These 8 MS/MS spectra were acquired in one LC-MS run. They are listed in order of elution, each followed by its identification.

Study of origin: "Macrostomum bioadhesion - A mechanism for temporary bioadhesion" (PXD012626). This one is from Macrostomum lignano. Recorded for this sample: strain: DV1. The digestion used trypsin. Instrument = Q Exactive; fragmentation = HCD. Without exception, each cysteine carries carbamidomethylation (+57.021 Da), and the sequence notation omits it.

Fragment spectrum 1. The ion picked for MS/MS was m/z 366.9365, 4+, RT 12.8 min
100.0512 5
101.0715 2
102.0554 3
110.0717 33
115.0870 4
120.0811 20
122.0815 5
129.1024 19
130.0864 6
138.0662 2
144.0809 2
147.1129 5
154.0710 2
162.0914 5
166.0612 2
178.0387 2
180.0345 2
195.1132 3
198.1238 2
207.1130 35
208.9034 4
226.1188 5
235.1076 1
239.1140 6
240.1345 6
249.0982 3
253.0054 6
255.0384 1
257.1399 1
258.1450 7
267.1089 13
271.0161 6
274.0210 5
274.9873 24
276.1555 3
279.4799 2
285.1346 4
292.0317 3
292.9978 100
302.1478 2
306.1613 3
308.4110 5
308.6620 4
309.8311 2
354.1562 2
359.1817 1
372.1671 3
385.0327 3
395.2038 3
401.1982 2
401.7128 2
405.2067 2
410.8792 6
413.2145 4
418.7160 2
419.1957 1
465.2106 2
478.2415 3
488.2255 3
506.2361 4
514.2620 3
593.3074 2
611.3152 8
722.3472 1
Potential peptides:
1) SFHEKPQPTHEK | 99%
Formula: C65H97N19O20 | Matched intensity: 43%
Explained peaks:
100.0512 5 unknown
101.0715 2 imm(Q)
102.0554 3 imm(E)
110.0717 33 imm(H)
115.0870 4 unknown
120.0811 20 imm(F)
122.0815 5 unknown
129.1024 19 y1-H2O
130.0864 6 y1-NH3
138.0662 2 unknown
144.0809 2 unknown
147.1129 5 y1
154.0710 2 unknown
162.0914 5 unknown
166.0612 2 unknown
178.0387 2 unknown
180.0345 2 unknown
195.1132 3 unknown
198.1238 2 unknown
207.1130 35 y3^2
208.9034 4 unknown
226.1188 5 unknown
235.1076 1 b2
239.1140 6 unknown
240.1345 6 unknown
249.0982 3 unknown
253.0054 6 unknown
255.0384 1 unknown
257.1399 1 unknown
258.1450 7 y2-H2O
267.1089 13 unknown
271.0161 6 unknown
274.0210 5 unknown
274.9873 24 unknown
276.1555 3 y2
279.4799 2 y7^3
285.1346 4 unknown
292.0317 3 unknown
292.9978 100 unknown
302.1478 2 unknown
306.1613 3 y5^2
308.4110 5 y10^4
308.6620 4 y10^4 iso1
309.8311 2 unknown
354.1562 2 b3-H2O
359.1817 1 unknown
372.1671 3 b3
385.0327 3 unknown
395.2038 3 y3-H2O
401.1982 2 unknown
401.7128 2 unknown
405.2067 2 unknown
410.8792 6 y10^3
413.2145 4 y3
418.7160 2 y7^2
419.1957 1 b7-NH3^2
465.2106 2 PTHE internal
478.2415 3 unknown
488.2255 3 unknown
506.2361 4 unknown
514.2620 3 y4
593.3074 2 y5-H2O
611.3152 8 y5
722.3472 1 y6-NH3

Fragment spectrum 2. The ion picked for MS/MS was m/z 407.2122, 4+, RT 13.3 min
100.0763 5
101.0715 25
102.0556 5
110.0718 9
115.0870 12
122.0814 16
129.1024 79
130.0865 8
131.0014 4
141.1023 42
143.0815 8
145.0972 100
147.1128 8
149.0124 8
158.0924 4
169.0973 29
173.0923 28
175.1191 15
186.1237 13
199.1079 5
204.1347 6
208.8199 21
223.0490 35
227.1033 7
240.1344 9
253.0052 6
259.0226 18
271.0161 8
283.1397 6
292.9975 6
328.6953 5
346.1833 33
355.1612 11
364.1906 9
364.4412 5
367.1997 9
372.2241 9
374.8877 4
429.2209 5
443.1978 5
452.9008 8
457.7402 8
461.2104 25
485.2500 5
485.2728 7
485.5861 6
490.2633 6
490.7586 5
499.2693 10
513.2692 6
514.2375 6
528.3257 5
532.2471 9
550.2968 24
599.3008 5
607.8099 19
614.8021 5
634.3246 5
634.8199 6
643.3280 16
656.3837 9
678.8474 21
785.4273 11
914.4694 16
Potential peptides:
1) KVEQKPESAPADGNR | 90%
Formula: C67H112N22O25 | Matched intensity: 18%
Explained peaks:
100.0763 5 unknown
101.0715 25 imm(Q)
102.0556 5 imm(E)
110.0718 9 unknown
115.0870 12 unknown
122.0814 16 unknown
129.1024 79 unknown
130.0865 8 unknown
131.0014 4 unknown
141.1023 42 unknown
143.0815 8 unknown
145.0972 100 unknown
147.1128 8 unknown
149.0124 8 unknown
158.0924 4 y1-NH3
169.0973 29 unknown
173.0923 28 unknown
175.1191 15 y1
186.1237 13 unknown
199.1079 5 unknown
204.1347 6 unknown
208.8199 21 unknown
223.0490 35 unknown
227.1033 7 unknown
240.1344 9 unknown
253.0052 6 unknown
259.0226 18 unknown
271.0161 8 unknown
283.1397 6 unknown
292.9975 6 unknown
328.6953 5 unknown
346.1833 33 y3
355.1612 11 unknown
364.1906 9 unknown
364.4412 5 unknown
367.1997 9 unknown
372.2241 9 unknown
374.8877 4 unknown
429.2209 5 unknown
443.1978 5 y4-H2O
452.9008 8 unknown
457.7402 8 unknown
461.2104 25 y4
485.2500 5 unknown
485.2728 7 b4
485.5861 6 unknown
490.2633 6 b9-H2O^2
490.7586 5 b9-NH3^2
499.2693 10 b9^2
513.2692 6 unknown
514.2375 6 y5-H2O
528.3257 5 unknown
532.2471 9 y5
550.2968 24 unknown
599.3008 5 unknown
607.8099 19 unknown
614.8021 5 unknown
634.3246 5 unknown
634.8199 6 unknown
643.3280 16 unknown
656.3837 9 unknown
678.8474 21 unknown
785.4273 11 unknown
914.4694 16 unknown

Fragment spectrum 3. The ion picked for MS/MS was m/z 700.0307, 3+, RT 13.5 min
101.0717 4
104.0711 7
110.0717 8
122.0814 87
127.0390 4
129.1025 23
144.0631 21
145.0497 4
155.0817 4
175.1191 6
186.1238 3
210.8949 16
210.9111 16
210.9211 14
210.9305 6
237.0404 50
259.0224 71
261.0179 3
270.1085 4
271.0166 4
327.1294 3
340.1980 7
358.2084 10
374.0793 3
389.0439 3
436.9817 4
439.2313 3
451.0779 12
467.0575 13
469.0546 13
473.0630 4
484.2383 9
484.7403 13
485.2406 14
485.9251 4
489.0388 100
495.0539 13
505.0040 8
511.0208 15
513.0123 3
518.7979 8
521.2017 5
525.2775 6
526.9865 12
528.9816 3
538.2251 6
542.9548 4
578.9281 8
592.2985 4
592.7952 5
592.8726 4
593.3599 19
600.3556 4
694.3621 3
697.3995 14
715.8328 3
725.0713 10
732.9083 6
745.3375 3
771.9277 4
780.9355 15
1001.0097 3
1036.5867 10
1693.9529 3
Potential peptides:
1) PGDGPNPGGGGAKPGGKPGGKPGGK | 90%
Formula: C89H144N30O29 | Matched intensity: 15%
Explained peaks:
101.0717 4 unknown
104.0711 7 unknown
110.0717 8 unknown
122.0814 87 unknown
127.0390 4 unknown
129.1025 23 y1-H2O
144.0631 21 unknown
145.0497 4 unknown
155.0817 4 b2
175.1191 6 unknown
186.1238 3 y2-H2O
210.8949 16 unknown
210.9111 16 unknown
210.9211 14 unknown
210.9305 6 unknown
237.0404 50 unknown
259.0224 71 unknown
261.0179 3 unknown
270.1085 4 b3
271.0166 4 unknown
327.1294 3 b4
340.1980 7 y4-H2O
358.2084 10 y4
374.0793 3 unknown
389.0439 3 unknown
436.9817 4 unknown
439.2313 3 unknown
451.0779 12 unknown
467.0575 13 unknown
469.0546 13 unknown
473.0630 4 unknown
484.2383 9 unknown
484.7403 13 unknown
485.2406 14 unknown
485.9251 4 unknown
489.0388 100 unknown
495.0539 13 unknown
505.0040 8 unknown
511.0208 15 unknown
513.0123 3 unknown
518.7979 8 y12^2
521.2017 5 b6-NH3
525.2775 6 unknown
526.9865 12 unknown
528.9816 3 unknown
538.2251 6 b6
542.9548 4 unknown
578.9281 8 unknown
592.2985 4 unknown
592.7952 5 unknown
592.8726 4 unknown
593.3599 19 unknown
600.3556 4 unknown
694.3621 3 precursor-NH3^3
697.3995 14 y8
715.8328 3 unknown
725.0713 10 unknown
732.9083 6 unknown
745.3375 3 unknown
771.9277 4 unknown
780.9355 15 y19^2
1001.0097 3 y24^2
1036.5867 10 y12
1693.9529 3 unknown

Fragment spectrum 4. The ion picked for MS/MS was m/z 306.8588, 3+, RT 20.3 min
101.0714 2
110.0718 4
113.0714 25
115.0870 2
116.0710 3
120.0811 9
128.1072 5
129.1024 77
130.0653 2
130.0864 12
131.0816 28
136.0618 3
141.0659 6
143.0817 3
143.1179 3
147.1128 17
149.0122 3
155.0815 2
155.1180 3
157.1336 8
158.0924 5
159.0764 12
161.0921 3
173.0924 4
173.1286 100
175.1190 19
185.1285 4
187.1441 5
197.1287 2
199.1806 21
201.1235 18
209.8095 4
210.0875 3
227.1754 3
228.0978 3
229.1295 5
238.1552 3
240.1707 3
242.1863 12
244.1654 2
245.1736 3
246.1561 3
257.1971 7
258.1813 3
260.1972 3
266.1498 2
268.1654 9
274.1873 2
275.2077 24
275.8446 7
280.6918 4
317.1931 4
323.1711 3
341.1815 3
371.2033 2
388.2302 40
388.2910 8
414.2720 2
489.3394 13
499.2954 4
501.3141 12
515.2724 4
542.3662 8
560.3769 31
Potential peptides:
1) GTSLATIKK | 99%
Formula: C40H75N11O13 | Matched intensity: 40%
Explained peaks:
101.0714 2 unknown
110.0718 4 unknown
113.0714 25 unknown
115.0870 2 unknown
116.0710 3 unknown
120.0811 9 unknown
128.1072 5 unknown
129.1024 77 y1-H2O
130.0653 2 unknown
130.0864 12 y1-NH3
131.0816 28 a2
136.0618 3 unknown
141.0659 6 b2-H2O
143.0817 3 unknown
143.1179 3 unknown
147.1128 17 y1
149.0122 3 unknown
155.0815 2 unknown
155.1180 3 unknown
157.1336 8 unknown
158.0924 5 unknown
159.0764 12 b2
161.0921 3 unknown
173.0924 4 unknown
173.1286 100 unknown
175.1190 19 unknown
185.1285 4 unknown
187.1441 5 unknown
197.1287 2 unknown
199.1806 21 unknown
201.1235 18 unknown
209.8095 4 unknown
210.0875 3 unknown
227.1754 3 unknown
228.0978 3 b3-H2O
229.1295 5 unknown
238.1552 3 unknown
240.1707 3 unknown
242.1863 12 unknown
244.1654 2 unknown
245.1736 3 y4^2
246.1561 3 unknown
257.1971 7 y2-H2O
258.1813 3 y2-NH3
260.1972 3 unknown
266.1498 2 unknown
268.1654 9 unknown
274.1873 2 unknown
275.2077 24 y2
275.8446 7 unknown
280.6918 4 y5^2
317.1931 4 unknown
323.1711 3 unknown
341.1815 3 b4-H2O
371.2033 2 unknown
388.2302 40 unknown
388.2910 8 y3
414.2720 2 ATIK internal
489.3394 13 y4
499.2954 4 unknown
501.3141 12 unknown
515.2724 4 unknown
542.3662 8 y5-H2O
560.3769 31 y5

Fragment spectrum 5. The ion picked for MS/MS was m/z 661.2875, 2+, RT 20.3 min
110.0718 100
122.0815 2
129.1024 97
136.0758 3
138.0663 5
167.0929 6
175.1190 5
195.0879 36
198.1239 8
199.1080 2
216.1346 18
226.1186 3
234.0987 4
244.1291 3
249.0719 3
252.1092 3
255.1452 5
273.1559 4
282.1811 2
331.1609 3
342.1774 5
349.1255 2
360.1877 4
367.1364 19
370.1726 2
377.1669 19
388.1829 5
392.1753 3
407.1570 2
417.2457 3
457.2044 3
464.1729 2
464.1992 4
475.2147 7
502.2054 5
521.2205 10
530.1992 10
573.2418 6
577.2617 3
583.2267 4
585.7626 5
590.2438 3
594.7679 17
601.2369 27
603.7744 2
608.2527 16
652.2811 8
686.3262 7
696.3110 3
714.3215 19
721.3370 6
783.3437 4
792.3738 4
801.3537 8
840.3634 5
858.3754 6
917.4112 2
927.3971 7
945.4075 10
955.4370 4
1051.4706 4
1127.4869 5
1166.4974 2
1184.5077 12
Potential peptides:
1) HGGDYALSGSKDD | 99%
Formula: C54H80N16O23 | Matched intensity: 76%
Explained peaks:
110.0718 100 imm(H)
122.0815 2 unknown
129.1024 97 unknown
136.0758 3 imm(Y)
138.0663 5 unknown
167.0929 6 a2
175.1190 5 unknown
195.0879 36 b2
198.1239 8 SK-H2O internal
199.1080 2 unknown
216.1346 18 SK internal
226.1186 3 unknown
234.0987 4 b3-H2O
244.1291 3 KD internal
249.0719 3 y2
252.1092 3 b3
255.1452 5 GSK-H2O internal
273.1559 4 GSK internal
282.1811 2 unknown
331.1609 3 SKD internal
342.1774 5 unknown
349.1255 2 b4-H2O
360.1877 4 SGSK internal
367.1364 19 b4
370.1726 2 unknown
377.1669 19 y3
388.1829 5 GSKD internal
392.1753 3 b8-H2O^2
407.1570 2 GDYA internal
417.2457 3 unknown
457.2044 3 unknown
464.1729 2 unknown
464.1992 4 y4
475.2147 7 unknown
502.2054 5 a5
521.2205 10 y5
530.1992 10 b5
573.2418 6 a6
577.2617 3 unknown
583.2267 4 b6-H2O
585.7626 5 b12-H2O^2
590.2438 3 y6-H2O
594.7679 17 b12^2
601.2369 27 b6
603.7744 2 unknown
608.2527 16 y6
652.2811 8 precursor-H2O^2
686.3262 7 a7
696.3110 3 b7-H2O
714.3215 19 b7
721.3370 6 y7
783.3437 4 b8-H2O
792.3738 4 y8
801.3537 8 b8
840.3634 5 b9-H2O
858.3754 6 b9
917.4112 2 a10
927.3971 7 b10-H2O
945.4075 10 b10
955.4370 4 y9
1051.4706 4 unknown
1127.4869 5 y11
1166.4974 2 y12-H2O
1184.5077 12 y12

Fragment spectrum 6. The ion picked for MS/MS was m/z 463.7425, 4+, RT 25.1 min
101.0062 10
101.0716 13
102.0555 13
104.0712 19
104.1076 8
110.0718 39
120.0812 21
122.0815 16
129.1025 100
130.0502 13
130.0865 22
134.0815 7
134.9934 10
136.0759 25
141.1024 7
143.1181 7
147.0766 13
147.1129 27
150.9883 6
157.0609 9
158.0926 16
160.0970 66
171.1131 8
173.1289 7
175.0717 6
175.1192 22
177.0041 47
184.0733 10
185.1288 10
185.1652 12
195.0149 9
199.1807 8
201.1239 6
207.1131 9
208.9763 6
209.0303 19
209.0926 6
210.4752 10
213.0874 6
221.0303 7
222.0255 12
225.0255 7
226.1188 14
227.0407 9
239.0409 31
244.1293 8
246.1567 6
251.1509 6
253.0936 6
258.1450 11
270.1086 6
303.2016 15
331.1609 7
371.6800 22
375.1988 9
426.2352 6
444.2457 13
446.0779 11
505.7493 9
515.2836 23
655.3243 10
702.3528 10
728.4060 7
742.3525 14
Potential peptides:
1) SDKIVGELHDKDPDGVK | 99%
Formula: C79H130N22O29 | Matched intensity: 33%
Explained peaks:
101.0062 10 unknown
101.0716 13 unknown
102.0555 13 imm(E)
104.0712 19 unknown
104.1076 8 unknown
110.0718 39 imm(H)
120.0812 21 unknown
122.0815 16 unknown
129.1025 100 y1-H2O
130.0502 13 unknown
130.0865 22 y1-NH3
134.0815 7 unknown
134.9934 10 unknown
136.0759 25 unknown
141.1024 7 unknown
143.1181 7 unknown
147.0766 13 unknown
147.1129 27 y1
150.9883 6 unknown
157.0609 9 unknown
158.0926 16 unknown
160.0970 66 unknown
171.1131 8 unknown
173.1289 7 unknown
175.0717 6 a2
175.1192 22 unknown
177.0041 47 unknown
184.0733 10 unknown
185.1288 10 unknown
185.1652 12 unknown
195.0149 9 unknown
199.1807 8 unknown
201.1239 6 unknown
207.1131 9 unknown
208.9763 6 unknown
209.0303 19 unknown
209.0926 6 unknown
210.4752 10 unknown
213.0874 6 unknown
221.0303 7 unknown
222.0255 12 unknown
225.0255 7 unknown
226.1188 14 unknown
227.0407 9 unknown
239.0409 31 unknown
244.1293 8 unknown
246.1567 6 unknown
251.1509 6 unknown
253.0936 6 unknown
258.1450 11 y5^2
270.1086 6 PDG internal
303.2016 15 y3
331.1609 7 b3
371.6800 22 unknown
375.1988 9 y10^3
426.2352 6 b4-H2O
444.2457 13 b4
446.0779 11 unknown
505.7493 9 y9^2
515.2836 23 y5
655.3243 10 y12^2
702.3528 10 unknown
728.4060 7 unknown
742.3525 14 unknown

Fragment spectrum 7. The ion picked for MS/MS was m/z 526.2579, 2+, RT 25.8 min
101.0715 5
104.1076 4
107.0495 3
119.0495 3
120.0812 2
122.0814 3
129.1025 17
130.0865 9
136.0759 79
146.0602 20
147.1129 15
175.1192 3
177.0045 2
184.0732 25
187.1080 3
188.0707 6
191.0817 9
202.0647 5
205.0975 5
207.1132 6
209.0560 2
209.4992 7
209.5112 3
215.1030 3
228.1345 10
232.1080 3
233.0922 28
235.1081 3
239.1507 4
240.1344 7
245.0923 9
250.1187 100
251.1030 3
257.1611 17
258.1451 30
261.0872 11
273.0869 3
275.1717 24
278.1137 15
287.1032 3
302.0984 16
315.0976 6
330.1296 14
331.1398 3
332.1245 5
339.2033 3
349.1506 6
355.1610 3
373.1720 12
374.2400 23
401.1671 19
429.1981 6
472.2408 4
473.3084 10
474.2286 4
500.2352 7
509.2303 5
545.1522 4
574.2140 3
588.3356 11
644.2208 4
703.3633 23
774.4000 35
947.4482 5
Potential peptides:
1) NYADDVVQK | 99%
Formula: C45H70N12O17 | Matched intensity: 70%
Explained peaks:
101.0715 5 imm(Q)
104.1076 4 unknown
107.0495 3 unknown
119.0495 3 unknown
120.0812 2 unknown
122.0814 3 unknown
129.1025 17 y1-H2O
130.0865 9 y1-NH3
136.0759 79 imm(Y)
146.0602 20 unknown
147.1129 15 y1
175.1192 3 unknown
177.0045 2 unknown
184.0732 25 unknown
187.1080 3 DV-CO internal
188.0707 6 unknown
191.0817 9 unknown
202.0647 5 unknown
205.0975 5 unknown
207.1132 6 YA-CO internal
209.0560 2 unknown
209.4992 7 unknown
209.5112 3 unknown
215.1030 3 DV internal
228.1345 10 VQ internal
232.1080 3 unknown
233.0922 28 unknown
235.1081 3 YA internal
239.1507 4 unknown
240.1344 7 unknown
245.0923 9 unknown
250.1187 100 a2
251.1030 3 unknown
257.1611 17 y2-H2O
258.1451 30 y2-NH3
261.0872 11 b2-NH3
273.0869 3 unknown
275.1717 24 y2
278.1137 15 b2
287.1032 3 unknown
302.0984 16 ADD internal
315.0976 6 unknown
330.1296 14 DDV internal
331.1398 3 b3-H2O
332.1245 5 b3-NH3
339.2033 3 unknown
349.1506 6 b3
355.1610 3 unknown
373.1720 12 unknown
374.2400 23 y3
401.1671 19 ADDV internal
429.1981 6 DDVV internal
472.2408 4 unknown
473.3084 10 y4
474.2286 4 unknown
500.2352 7 unknown
509.2303 5 unknown
545.1522 4 unknown
574.2140 3 unknown
588.3356 11 y5
644.2208 4 unknown
703.3633 23 y6
774.4000 35 y7
947.4482 5 unknown

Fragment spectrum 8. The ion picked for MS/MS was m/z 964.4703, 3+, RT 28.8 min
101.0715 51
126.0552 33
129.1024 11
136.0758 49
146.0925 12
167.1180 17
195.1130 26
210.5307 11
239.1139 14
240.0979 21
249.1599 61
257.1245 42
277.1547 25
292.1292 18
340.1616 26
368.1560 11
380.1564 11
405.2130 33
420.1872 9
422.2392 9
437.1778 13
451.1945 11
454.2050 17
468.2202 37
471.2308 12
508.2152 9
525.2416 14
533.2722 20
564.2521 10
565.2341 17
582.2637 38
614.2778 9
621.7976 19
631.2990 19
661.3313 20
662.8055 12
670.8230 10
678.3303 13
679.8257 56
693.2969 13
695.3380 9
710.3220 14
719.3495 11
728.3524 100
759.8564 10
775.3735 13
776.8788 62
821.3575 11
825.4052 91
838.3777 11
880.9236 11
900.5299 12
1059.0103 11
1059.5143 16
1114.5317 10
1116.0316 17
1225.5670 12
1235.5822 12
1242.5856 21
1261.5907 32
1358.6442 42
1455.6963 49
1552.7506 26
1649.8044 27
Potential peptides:
1) LYQQQGGPGGQQPPPPPGGEKDSSKDEL | 90%
Formula: C124H191N35O45 | Matched intensity: 74%
Explained peaks:
101.0715 51 imm(Q)
126.0552 33 unknown
129.1024 11 unknown
136.0758 49 imm(Y)
146.0925 12 unknown
167.1180 17 PP-CO internal
195.1130 26 PP internal
210.5307 11 unknown
239.1139 14 unknown
240.0979 21 unknown
249.1599 61 a2
257.1245 42 QQ internal
277.1547 25 b2
292.1292 18 YQ internal
340.1616 26 QGGP internal
368.1560 11 unknown
380.1564 11 unknown
405.2130 33 b3
420.1872 9 YQQ internal
422.2392 9 unknown
437.1778 13 unknown
451.1945 11 unknown
454.2050 17 unknown
468.2202 37 PGGQQ internal
471.2308 12 unknown
508.2152 9 unknown
525.2416 14 unknown
533.2722 20 b4
564.2521 10 unknown
565.2341 17 unknown
582.2637 38 unknown
614.2778 9 unknown
621.7976 19 unknown
631.2990 19 y12^2
661.3313 20 b5
662.8055 12 unknown
670.8230 10 y13-H2O^2
678.3303 13 y6
679.8257 56 y13^2
693.2969 13 unknown
695.3380 9 unknown
710.3220 14 unknown
719.3495 11 y14-H2O^2
728.3524 100 y14^2
759.8564 10 unknown
775.3735 13 b7
776.8788 62 y15^2
821.3575 11 unknown
825.4052 91 y16^2
838.3777 11 unknown
880.9236 11 y17-NH3^2
900.5299 12 unknown
1059.0103 11 y21^2
1059.5143 16 y21^2 iso1
1114.5317 10 b11
1116.0316 17 y23^2
1225.5670 12 b12-NH3
1235.5822 12 y25-NH3^2
1242.5856 21 b12
1261.5907 32 y12
1358.6442 42 y13
1455.6963 49 y14
1552.7506 26 y15
1649.8044 27 y16